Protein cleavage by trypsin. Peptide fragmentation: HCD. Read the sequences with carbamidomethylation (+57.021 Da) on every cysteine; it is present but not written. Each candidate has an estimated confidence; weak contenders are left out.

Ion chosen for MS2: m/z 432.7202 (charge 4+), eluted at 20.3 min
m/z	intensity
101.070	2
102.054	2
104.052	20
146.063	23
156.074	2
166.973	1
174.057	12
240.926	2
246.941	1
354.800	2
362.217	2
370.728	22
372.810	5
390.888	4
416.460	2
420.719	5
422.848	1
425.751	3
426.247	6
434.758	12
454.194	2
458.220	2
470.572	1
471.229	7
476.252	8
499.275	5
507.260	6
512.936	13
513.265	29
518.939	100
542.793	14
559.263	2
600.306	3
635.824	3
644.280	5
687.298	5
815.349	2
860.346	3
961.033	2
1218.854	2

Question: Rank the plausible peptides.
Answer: [Acetyl]-MQRADSEQPSKRPR
Confidence in the match: 0.99
Alternatives: none in contention

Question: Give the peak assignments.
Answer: 370.728 -> y6(2+) | 434.758 -> y7(2+) | 499.275 -> y8(2+) | 542.793 -> y9(2+) | 600.306 -> y10(2+) | 635.824 -> y11(2+) | 476.252 -> y12(3+) | 518.939 -> y13(3+) | 174.057 -> b1 | 458.220 -> b3 | 644.280 -> b5 | 860.346 -> b7 | 362.217 -> y6-NH3(2+) | 425.751 -> y7-H2O(2+) | 426.247 -> y7-NH3(2+) | 146.063 -> a1 | 471.229 -> int(QRAD) | 101.070 -> Q immonium | 102.054 -> E immonium | 104.052 -> M immonium

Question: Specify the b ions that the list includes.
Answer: b1, b3, b5 and b7.

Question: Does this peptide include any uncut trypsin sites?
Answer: Number missed: 2, directly after R3 and K11.